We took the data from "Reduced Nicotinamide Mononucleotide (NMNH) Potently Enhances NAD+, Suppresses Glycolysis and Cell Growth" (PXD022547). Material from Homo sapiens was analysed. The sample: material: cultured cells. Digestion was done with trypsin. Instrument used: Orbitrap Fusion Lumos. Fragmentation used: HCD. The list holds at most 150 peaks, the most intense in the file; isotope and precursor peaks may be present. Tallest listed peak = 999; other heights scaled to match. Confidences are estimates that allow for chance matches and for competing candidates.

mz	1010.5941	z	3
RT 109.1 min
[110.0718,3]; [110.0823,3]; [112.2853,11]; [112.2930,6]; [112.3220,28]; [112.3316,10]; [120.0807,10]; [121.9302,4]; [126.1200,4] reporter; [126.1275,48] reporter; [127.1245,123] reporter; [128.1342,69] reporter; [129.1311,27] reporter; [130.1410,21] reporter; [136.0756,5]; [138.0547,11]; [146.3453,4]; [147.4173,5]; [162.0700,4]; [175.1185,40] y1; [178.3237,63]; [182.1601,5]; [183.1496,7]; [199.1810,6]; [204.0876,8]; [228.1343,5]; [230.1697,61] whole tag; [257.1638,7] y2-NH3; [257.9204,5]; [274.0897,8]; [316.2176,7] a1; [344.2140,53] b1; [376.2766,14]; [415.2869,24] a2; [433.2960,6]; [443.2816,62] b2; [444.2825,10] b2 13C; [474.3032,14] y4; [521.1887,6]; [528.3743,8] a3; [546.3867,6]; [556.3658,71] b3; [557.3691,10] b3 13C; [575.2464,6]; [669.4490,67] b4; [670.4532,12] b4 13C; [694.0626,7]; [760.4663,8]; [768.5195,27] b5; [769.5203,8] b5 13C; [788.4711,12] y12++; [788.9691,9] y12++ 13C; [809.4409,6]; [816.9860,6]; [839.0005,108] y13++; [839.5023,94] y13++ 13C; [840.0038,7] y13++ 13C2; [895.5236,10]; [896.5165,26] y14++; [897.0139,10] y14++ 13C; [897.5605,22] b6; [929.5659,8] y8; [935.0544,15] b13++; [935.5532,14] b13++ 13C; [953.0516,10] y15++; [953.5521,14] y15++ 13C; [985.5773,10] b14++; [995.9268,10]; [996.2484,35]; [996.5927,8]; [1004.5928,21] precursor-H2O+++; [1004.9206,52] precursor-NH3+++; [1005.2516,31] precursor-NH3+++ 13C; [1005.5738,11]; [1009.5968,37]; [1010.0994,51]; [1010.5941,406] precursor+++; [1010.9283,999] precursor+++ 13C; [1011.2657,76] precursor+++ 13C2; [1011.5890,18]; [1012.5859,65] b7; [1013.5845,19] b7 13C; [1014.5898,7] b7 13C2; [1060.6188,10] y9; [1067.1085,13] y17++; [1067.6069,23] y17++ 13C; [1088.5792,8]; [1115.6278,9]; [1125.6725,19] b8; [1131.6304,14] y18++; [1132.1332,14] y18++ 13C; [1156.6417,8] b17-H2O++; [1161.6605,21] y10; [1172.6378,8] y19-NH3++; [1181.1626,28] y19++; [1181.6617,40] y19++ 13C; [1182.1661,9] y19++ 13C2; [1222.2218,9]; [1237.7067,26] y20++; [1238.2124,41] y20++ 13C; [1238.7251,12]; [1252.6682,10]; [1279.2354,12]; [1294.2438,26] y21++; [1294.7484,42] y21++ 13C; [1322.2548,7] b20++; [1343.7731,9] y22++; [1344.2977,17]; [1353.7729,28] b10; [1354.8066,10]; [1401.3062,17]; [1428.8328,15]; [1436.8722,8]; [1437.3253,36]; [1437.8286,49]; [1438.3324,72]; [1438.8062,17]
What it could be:
1. [+229.1629]-NVLIVEDIIDTGK[+229.1629]TMQTLLSLVR: 99%
Mods: a TMT 6/10/11-plex tag on the N-terminus and a TMT 6/10/11-plex tag on K13
Molecular formula: C129[13C]8H239N31[15N]2O40S
Monoisotopic mass: 3028.7612 Da
Error: -0.2 ppm
Backbone bonds with an ion: 17 of 22
Species: Homo sapiens
Measured neutral mass: 3028.760 Da
Order taken from the database: G12-K13, Q16-L19, L21-V22